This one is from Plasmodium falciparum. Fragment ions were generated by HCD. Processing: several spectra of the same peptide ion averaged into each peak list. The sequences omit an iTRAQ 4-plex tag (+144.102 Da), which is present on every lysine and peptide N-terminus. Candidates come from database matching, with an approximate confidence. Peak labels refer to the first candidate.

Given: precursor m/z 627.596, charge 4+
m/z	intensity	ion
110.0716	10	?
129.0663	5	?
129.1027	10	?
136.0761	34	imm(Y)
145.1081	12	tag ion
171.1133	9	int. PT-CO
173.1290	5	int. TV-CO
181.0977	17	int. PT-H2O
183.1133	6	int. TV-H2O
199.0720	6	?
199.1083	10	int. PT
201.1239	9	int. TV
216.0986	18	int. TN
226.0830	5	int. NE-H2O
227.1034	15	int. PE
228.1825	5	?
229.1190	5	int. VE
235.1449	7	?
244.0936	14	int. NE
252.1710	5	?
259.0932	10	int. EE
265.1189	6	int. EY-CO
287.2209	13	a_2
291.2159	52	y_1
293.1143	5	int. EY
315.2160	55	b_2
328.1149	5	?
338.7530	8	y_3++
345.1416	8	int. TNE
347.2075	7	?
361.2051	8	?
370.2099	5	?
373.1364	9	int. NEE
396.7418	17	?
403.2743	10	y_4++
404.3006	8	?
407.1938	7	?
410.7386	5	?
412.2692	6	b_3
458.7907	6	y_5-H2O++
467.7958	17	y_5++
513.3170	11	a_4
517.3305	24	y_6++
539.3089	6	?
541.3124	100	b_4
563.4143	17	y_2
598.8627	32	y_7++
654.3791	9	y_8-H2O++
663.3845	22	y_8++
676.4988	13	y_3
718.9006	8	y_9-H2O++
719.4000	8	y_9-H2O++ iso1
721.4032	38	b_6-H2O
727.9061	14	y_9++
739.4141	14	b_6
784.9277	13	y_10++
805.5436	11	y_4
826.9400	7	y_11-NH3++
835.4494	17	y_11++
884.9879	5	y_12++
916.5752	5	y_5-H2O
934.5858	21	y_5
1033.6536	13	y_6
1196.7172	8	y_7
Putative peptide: GLPEPTVTNEEYVEELKK
Est. probability: 0.99
Calculated monoisotopic mass: 2506.3532 Da
Taxon: Plasmodium falciparum